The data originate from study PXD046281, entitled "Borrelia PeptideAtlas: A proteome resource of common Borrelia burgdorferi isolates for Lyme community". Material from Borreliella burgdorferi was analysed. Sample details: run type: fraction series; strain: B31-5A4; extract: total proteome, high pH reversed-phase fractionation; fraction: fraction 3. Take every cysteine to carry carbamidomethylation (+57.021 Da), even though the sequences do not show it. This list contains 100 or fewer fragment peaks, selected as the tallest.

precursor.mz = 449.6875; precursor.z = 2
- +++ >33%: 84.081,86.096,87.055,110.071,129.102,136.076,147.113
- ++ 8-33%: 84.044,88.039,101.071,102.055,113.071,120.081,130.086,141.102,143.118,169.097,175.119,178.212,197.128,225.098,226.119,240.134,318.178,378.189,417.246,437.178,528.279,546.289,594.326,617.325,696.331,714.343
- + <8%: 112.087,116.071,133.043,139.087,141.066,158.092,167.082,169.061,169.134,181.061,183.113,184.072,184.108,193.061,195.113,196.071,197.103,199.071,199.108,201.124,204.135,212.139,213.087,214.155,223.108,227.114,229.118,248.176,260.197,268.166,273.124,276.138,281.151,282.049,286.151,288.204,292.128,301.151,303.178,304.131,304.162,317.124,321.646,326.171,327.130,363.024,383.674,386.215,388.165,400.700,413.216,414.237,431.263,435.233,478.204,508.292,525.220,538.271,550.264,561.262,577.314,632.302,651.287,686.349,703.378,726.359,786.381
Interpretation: S[Phospho]NAEIER (prob. 0.99)
Modified residues: phosphorylation on S1; Theoretical neutral mass: 897.3593 Da; Bonds covered: 5 of 6
Marked peaks: 175.119 y1 +R; 304.162 y2 +E; 417.246 y3 +I; 546.289 y4 +E; 617.325 y5 +A; 282.049 b2 +S[Phospho]N; 158.092 y1-17; 286.151 y2-18; 528.279 y4-18; 714.343 y6-17; 184.072 b2-98; 400.700 prec-98^2; 84.044 immonium E-18; 86.096 immonium L/I; 87.055 immonium N; 102.055 immonium E; 112.087 immonium R-17